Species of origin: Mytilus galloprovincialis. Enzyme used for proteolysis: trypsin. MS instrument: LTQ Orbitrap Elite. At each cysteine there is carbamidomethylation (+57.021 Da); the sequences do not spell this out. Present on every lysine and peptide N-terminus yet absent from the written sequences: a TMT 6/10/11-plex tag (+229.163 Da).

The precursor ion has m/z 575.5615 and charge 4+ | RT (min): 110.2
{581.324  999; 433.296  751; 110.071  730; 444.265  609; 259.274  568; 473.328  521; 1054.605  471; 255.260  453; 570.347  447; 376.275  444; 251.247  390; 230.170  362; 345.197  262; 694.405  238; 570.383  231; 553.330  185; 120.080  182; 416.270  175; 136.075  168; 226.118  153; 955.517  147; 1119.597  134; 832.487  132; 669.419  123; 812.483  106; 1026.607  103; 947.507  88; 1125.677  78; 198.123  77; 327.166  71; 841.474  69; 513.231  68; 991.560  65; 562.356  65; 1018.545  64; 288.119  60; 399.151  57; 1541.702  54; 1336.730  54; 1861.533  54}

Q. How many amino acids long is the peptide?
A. A total of 16 residues.

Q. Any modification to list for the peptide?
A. None.

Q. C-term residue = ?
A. K = lysine.

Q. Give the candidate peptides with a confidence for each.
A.
#1 DVHIFNPQTADYVHGK, 99%

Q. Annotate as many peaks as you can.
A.
| m/z | ion |
|---|---|
| 110.071 | imm. H |
| 120.080 | imm. F |
| 136.075 | imm. Y |
| 198.123 | int. PQ-CO |
| 226.118 | int. PQ |
| 230.170 | cleaved tag |
| 288.119 | int. TAD |
| 327.166 | int. PQT |
| 345.197 | b1 |
| 376.275 | y1 |
| 416.270 | a2 |
| 433.296 | y2 |
| 444.265 | b2 |
| 513.231 | int. PQTAD |
| 553.330 | a3 |
| 581.324 | b3 |
| 669.419 | y4 |
| 694.405 | b4 |
| 832.487 | y5 |
| 841.474 | b5 |
| 947.507 | y6 |
| 955.517 | b6 |
| 1018.545 | y7 |
| 1119.597 | y8 |

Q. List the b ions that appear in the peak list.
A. b1, b2, b3, b4, b5 and b6.